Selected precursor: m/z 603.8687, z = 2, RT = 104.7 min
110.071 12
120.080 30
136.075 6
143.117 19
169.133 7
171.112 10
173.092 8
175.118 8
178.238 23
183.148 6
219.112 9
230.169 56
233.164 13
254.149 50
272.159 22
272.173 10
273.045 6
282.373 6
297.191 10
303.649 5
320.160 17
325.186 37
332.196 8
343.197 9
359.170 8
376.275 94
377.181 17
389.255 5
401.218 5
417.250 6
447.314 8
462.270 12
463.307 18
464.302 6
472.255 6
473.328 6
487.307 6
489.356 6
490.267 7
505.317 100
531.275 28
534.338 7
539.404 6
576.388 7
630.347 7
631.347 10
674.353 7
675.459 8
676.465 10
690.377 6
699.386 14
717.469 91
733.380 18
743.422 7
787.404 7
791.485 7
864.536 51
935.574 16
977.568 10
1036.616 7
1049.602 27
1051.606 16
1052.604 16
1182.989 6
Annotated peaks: Imm-F (120.08) | a2 (143.12) | b2 (171.11) | internal-TA (173.09) | internal-AF (219.11) | whole tag (230.17) | b3-H2O (254.15) | b3 (272.16) | internal-TAF (320.16) | b4-H2O (325.19) | internal-AFI (332.20) | b4 (343.20) | y1 (376.28) | a5 (462.27) | b5-H2O (472.26) | y2-H2O (487.31) | b5 (490.27) | y2 (505.32) | y4 (717.47) | y5 (864.54) | y6 (935.57) | y7 (1036.62)
Best candidate: GITAFIVEK[TMT6plex]
Confidence: 0.99
Modifications: a TMT 6/10/11-plex tag on K9
Elemental formula: C54[13C]4H96N11[15N]O15
Calculated mass: 1205.7223 Da
Error: +0.5 ppm
Intensity explained: 61%
Backbone bonds with an ion: 6 of 8
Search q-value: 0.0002
Taxon: Felis catus
Measured neutral mass: 1205.723 Da

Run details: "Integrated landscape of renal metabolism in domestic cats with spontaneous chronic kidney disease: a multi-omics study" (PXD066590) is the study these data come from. Sample organism: Felis catus. Proteins were proteolysed with trypsin. MS used: Orbitrap Fusion Lumos.